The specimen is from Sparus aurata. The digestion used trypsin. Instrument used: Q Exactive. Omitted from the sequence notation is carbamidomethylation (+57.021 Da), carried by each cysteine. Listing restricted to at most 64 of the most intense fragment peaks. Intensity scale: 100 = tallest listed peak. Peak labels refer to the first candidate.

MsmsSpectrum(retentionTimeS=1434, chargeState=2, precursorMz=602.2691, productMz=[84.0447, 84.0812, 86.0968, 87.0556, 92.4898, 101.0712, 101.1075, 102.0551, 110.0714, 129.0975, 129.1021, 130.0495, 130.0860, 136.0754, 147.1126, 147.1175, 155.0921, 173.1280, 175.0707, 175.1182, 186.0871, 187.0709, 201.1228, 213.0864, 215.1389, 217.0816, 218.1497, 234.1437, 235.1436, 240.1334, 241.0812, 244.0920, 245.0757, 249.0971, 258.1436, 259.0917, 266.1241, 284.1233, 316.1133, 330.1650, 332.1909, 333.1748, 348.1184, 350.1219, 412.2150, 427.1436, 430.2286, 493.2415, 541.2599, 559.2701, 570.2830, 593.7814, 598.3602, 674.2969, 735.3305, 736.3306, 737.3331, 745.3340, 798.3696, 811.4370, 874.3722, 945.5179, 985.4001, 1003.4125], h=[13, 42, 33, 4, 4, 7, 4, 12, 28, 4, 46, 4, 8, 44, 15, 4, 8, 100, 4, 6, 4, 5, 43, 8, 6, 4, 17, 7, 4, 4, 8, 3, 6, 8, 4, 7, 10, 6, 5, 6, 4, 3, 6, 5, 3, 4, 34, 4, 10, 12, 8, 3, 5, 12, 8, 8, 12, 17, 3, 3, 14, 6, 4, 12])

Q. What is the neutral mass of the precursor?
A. Computed: 1202.524 Da. Method: (m/z − 1.00728) × 2.

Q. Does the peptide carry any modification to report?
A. No reportable modification.

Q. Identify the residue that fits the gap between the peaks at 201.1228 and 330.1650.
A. Between the peaks lies a gap of 129.0422, matching glutamate (E), for which the residue mass is 129.0426.

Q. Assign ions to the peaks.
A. 84.0447 = imm. E-H2O, 84.0812 = imm. K-NH3, 86.0968 = imm. L/I, 101.1075 = imm. K, 102.0551 = imm. E, 129.1021 = y1-H2O, 130.0860 = y1-NH3, 147.1126 = y1, 173.1280 = a2, 187.0709 = int. AD, 201.1228 = b2, 213.0864 = int. PD, 217.0816 = int. DE-CO, 218.1497 = y2, 241.0812 = int. EE-H2O, 245.0757 = int. DE, 259.0917 = int. EE, 284.1233 = int. PDA, 316.1133 = int. EAD, 330.1650 = b3, 333.1748 = y3, 412.2150 = y4-H2O, 430.2286 = y4, 541.2599 = y5-H2O, 559.2701 = y5, 674.2969 = y6, 745.3340 = y7, 874.3722 = y8, 985.4001 = y9-H2O, 1003.4125 = y9

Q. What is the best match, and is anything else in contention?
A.
* SLEEADEPDAK (good)

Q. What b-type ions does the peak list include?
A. b2 and b3.

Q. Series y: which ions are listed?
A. y1, y2, y3, y4, y5, y6, y7, y8 and y9.

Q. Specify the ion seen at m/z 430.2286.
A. Assignment for m/z 430.2286: y4, i.e. the last 4 residues (PDAK), charge 1+.